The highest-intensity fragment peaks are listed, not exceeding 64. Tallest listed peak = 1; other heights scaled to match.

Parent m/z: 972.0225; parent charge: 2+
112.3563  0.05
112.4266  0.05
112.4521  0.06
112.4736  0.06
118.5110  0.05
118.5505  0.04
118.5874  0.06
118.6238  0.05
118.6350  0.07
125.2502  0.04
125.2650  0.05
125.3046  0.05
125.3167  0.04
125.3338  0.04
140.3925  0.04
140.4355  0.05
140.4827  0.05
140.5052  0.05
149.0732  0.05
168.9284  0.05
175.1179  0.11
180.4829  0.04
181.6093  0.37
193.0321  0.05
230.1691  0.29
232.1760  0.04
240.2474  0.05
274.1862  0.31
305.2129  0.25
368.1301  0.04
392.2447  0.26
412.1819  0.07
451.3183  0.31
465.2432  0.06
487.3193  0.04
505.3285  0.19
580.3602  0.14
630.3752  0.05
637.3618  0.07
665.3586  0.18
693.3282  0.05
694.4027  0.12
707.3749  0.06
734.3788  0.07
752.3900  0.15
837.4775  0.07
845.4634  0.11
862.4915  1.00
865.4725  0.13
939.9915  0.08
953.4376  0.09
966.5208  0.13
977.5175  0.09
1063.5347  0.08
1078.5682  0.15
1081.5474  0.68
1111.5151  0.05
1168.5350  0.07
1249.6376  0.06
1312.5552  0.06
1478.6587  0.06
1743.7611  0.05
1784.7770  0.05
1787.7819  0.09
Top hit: (tmtpro)-SLC(cam)SITDPANEK(tmtpro)
Confidence in the match: very high, 99%
Not ruled out: nothing close
Modifications: a TMTpro tag on the N-terminus, carbamidomethylation on C3 and a TMTpro tag on K12; Molecular formula: C70[13C]14H141N17[15N]4O28S; Mass error: -1.1 ppm; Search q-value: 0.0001; Species: Homo sapiens
Fragment ions:
305.2129 whole tag
392.2447 b1
412.1819 internal-PANE
451.3183 y1
487.3193 b2-H2O
505.3285 b2
580.3602 y2
637.3618 a3
665.3586 b3
694.4027 y3
734.3788 b4-H2O
752.3900 b4
837.4775 a5
845.4634 y5-NH3
862.4915 y5
865.4725 b5
966.5208 b6
977.5175 y6
1063.5347 b7-H2O
1078.5682 y7
1081.5474 b7
1249.6376 b9

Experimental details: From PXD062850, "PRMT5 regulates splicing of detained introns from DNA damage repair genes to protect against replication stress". Sample from Homo sapiens. Sample details: material: Merkel cell carcinoma cells. Protease: trypsin. For these measurements the instrument was Orbitrap Eclipse and fragmentation was done by HCD.